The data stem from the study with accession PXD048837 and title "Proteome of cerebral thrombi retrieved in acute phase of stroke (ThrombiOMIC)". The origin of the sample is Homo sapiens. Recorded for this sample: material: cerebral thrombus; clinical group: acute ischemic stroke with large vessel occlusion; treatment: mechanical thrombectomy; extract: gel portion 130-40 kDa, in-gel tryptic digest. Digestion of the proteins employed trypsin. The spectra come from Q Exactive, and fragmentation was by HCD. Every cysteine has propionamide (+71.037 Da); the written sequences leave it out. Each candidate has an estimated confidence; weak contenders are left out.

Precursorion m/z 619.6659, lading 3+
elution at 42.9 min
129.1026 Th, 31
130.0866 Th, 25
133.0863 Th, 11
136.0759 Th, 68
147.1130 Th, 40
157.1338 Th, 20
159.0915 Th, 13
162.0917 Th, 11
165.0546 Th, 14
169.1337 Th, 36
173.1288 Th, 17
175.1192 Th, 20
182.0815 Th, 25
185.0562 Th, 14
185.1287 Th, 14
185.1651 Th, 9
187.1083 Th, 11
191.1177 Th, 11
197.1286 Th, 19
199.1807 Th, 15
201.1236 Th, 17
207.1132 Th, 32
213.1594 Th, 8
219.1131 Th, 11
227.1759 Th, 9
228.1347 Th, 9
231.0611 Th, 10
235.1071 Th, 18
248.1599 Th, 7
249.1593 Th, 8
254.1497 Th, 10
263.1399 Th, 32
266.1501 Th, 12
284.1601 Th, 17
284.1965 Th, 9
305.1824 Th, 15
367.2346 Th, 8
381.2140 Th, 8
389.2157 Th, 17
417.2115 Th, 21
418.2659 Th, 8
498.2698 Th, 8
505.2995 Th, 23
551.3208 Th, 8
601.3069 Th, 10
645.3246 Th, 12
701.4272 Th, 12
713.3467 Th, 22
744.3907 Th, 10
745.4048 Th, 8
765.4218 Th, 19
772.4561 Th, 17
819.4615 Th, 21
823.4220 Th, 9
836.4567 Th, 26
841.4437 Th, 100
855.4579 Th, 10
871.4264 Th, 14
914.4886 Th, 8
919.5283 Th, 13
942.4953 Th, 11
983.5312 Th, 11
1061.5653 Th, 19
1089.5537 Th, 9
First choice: FSPVSIATAFAM(+15.99)LSLGTK
Reliability: 99%
Mods: oxidation on M12 | Elemental formula: C85H137N19O25S | Calculated mass: 1855.9754 Da | Precursor error: +0.3 ppm | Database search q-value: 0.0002 | Source protein: Alpha-1-antitrypsin (SERPINA1, P01009) | Protein positions: 76-93 | Organism: Homo sapiens | Measured neutral mass: 1855.976 Da | Residues whose order the peaks leave open: P3-A9, M12-L13
Matched peaks: 129.1026 [y1-18] | 130.0866 [y1-17] | 147.1130 [y1] | 201.1236 [y4-17^2+] | 207.1132 [a2] | 235.1071 [b2] | 248.1599 [y2] | 266.1501 [int(SPV-18)] | 284.1601 [int(SPV)] | 305.1824 [y3] | 418.2659 [y4] | 505.2995 [y5] | 765.4218 [y7] | 772.4561 [y8-64] | 836.4567 [y8] | 855.4579 [y17^2+] | 919.5283 [y9-64] | 983.5312 [y9]